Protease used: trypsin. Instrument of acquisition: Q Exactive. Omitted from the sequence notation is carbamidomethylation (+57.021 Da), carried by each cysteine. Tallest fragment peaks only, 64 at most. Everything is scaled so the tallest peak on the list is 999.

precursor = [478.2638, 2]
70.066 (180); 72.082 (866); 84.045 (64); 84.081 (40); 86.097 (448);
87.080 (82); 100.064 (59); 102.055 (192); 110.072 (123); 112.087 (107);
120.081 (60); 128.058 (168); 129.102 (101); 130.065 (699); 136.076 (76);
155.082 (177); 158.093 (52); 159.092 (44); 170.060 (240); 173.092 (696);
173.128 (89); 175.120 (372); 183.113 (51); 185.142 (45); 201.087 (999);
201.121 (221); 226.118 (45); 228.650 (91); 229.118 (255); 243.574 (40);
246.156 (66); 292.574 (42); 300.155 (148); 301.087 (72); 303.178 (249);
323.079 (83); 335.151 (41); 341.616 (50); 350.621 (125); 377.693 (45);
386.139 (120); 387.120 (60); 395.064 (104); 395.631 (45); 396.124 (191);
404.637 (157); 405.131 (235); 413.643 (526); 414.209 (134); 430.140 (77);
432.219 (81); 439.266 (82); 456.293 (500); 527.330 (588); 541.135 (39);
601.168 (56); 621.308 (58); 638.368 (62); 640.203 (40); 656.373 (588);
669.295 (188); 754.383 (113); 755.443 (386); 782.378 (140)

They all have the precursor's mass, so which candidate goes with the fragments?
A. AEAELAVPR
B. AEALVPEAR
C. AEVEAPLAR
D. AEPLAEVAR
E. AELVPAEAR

Answer: C

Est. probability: 0.99
Identified fragments:
- 175.120: y1
- 246.156: y2
- 456.293: y4
- 228.650: y4^2+
- 527.330: y5
- 656.373: y6
- 755.443: y7
- 201.087: b2
- 300.155: b3
- 158.093: y1-NH3
- 439.266: y4-NH3
- 638.368: y6-H2O
- 173.092: a2
- 229.118: internal EV
- 70.066: immonium P
- 72.082: immonium V
- 84.045: immonium E-H2O
- 86.097: immonium L/I
- 102.055: immonium E
- 112.087: immonium R-NH3